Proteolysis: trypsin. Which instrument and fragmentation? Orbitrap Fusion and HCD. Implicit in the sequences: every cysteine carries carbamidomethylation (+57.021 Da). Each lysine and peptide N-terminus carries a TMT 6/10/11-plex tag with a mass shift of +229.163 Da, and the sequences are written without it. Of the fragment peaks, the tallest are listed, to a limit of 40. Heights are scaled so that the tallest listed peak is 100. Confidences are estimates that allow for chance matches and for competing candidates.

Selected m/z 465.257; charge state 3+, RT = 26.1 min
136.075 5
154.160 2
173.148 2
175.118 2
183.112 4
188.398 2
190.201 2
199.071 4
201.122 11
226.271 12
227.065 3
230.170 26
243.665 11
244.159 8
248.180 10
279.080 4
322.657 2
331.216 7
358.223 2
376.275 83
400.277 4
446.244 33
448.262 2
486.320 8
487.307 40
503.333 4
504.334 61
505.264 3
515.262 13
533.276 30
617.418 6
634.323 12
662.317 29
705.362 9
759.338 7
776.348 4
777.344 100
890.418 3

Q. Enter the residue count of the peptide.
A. 8 residues long.

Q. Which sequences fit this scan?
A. TDSEDLQK
Estimated confidence: firm
Other possibilities: n/a

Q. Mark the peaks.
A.
777.344: b5
376.275: y1
504.334: y2
487.307: y2-NH3
446.244: b2
533.276: b3
662.317: b4
230.170: intact tag
515.262: b3-H2O
634.323: a4
244.159: y2-NH3²⁺
486.320: y2-H2O
331.216: b1
759.338: b5-H2O
617.418: y3

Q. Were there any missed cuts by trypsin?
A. Missed cleavages: none.

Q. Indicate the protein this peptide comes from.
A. Prolyl endopeptidase-like (PREPL, Q4J6C6), residues 464 to 471.

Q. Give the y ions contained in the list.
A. y1, y2 and y3.

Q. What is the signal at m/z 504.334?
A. m/z 504.334 is identified as y2, representing the last 2 residues (QK), charge 1+.